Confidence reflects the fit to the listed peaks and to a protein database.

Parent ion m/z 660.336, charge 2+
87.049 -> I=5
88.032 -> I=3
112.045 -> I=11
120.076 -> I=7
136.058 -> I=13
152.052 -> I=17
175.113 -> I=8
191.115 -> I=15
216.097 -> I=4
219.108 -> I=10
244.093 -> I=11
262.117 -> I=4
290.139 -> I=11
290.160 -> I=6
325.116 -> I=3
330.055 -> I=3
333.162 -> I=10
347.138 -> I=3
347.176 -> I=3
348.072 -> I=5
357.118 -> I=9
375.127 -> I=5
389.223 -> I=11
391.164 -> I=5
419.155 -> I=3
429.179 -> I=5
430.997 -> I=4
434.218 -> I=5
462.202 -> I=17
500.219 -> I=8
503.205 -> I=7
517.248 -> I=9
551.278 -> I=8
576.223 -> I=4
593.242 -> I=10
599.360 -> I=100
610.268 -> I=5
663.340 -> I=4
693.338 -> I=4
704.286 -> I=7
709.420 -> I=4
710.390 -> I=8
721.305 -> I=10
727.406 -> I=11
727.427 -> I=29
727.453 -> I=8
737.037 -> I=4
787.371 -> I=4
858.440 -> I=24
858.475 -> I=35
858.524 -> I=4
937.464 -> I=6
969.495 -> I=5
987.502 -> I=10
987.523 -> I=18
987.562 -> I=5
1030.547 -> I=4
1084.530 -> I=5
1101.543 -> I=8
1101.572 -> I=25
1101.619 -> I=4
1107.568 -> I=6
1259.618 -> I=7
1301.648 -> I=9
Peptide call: AFNEMQPIVDR, probability 0.99
PTMs: none
Protein: Small ribosomal subunit protein bS20 (rpsT, P0A7U9)
Protein positions: 50-60
Taxon: Escherichia coli
Neutral mass: 1318.657 Da
Peak annotations: 599.36 (y5); 858.44 (y7); 462.20 (b4); 191.12 (a2); 389.22 (y3); 727.41 (y6); 721.31 (b6); 333.16 (b3); 593.24 (b5); 987.50 (y8); 551.28 (y9²⁺); 710.39 (y6-NH3); 1101.54 (y9); 704.29 (b6-NH3); 391.16 (int. FNE); 1084.53 (y9-NH3); 969.50 (y8-H2O); 576.22 (b5-NH3)

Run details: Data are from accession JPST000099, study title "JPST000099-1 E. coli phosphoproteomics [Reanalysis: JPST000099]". The biological source of the sample is Escherichia coli. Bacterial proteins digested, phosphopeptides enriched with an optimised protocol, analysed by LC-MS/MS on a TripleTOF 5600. Conditions of this sample: extract: phosphopeptide enrichment. Proteins were cut into peptides with trypsin. The mass spectrometer used for acquisition was TripleTOF 5600.